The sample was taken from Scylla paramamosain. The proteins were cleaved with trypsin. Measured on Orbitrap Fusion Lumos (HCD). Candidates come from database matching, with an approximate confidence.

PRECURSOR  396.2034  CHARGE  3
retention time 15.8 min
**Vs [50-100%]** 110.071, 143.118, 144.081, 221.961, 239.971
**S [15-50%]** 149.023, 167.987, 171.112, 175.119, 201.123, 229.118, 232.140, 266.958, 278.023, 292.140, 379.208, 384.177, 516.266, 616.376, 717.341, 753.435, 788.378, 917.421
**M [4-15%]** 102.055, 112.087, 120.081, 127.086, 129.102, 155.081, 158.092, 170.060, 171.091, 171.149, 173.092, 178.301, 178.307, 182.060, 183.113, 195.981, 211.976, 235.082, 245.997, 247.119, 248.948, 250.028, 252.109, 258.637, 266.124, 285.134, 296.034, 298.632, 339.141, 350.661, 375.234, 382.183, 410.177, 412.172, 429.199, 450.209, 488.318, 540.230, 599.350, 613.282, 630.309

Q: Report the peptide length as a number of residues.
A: It has 11 residues.

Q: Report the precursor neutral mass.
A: 1185.588 Da = 3 × (m/z − 1.00728).

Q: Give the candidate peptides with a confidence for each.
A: AVVEASNHFGR
ID confidence: confident, 99%

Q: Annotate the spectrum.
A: 175.119: y1, 232.140: y2, 379.208: y3, 516.266: y4, 258.637: y4++, 630.309: y5, 717.341: y6, 788.378: y7, 917.421: y8, 171.112: b2, 158.092: y1-NH3, 613.282: y5-NH3, 350.661: y6-NH3++, 450.209: y8-H2O++, 143.118: a2, 339.141: internal SNH, 410.177: internal ASNH, 102.055: imm(E), 110.071: imm(H), 112.087: imm(R-NH3), 120.081: imm(F)

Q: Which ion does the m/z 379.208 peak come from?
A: m/z 379.208 is assigned as y3, that is, the last 3 residues (FGR), charge 1+.

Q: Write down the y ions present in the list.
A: y1, y2, y3, y4, y5, y6, y7 and y8.

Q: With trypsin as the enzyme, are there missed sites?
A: No, none.